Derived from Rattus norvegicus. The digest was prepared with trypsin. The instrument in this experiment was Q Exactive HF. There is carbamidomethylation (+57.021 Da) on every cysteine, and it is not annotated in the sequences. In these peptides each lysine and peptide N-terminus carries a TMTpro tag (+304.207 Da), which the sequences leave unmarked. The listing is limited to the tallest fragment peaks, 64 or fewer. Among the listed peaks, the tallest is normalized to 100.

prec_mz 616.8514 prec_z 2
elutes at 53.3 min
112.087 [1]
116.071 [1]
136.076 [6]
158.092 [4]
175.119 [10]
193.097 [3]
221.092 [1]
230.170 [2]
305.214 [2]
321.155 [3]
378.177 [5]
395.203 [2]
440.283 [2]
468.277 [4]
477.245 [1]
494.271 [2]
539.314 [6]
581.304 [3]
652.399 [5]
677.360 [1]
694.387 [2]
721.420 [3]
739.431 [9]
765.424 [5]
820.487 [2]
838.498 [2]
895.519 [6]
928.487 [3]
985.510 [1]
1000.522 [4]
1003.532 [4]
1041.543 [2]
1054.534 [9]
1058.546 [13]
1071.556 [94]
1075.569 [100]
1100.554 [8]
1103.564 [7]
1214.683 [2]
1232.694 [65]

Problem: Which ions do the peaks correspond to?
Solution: {"y1": 175.119, "y3": 395.203, "y4": 494.271, "y5": 581.304, "y6": 694.387, "y7": 765.424, "b1": 468.277, "b2": 539.314, "b3": 652.399, "b4": 739.431, "b5": 838.498, "b6": 895.519, "y1-17": 158.092, "y2-17": 321.155, "y3-17": 378.177, "y4-17": 477.245, "y6-17": 677.360, "b4-18": 721.420, "b5-18": 820.487, "a1": 440.283, "prec": 1232.694, "imm(R-17)": 112.087, "imm(Y)": 136.076, "tag ion": 305.214}

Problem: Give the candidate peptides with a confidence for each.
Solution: YALSVGYR [secure]

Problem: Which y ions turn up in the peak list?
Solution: y1, y3, y4, y5, y6 and y7.

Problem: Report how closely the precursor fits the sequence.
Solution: The calculated m/z equals 616.8516; accordingly, the error equals -0.3 ppm.

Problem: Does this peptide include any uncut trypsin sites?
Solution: No missed cleavages.

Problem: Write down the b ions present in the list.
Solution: b1, b2, b3, b4, b5 and b6.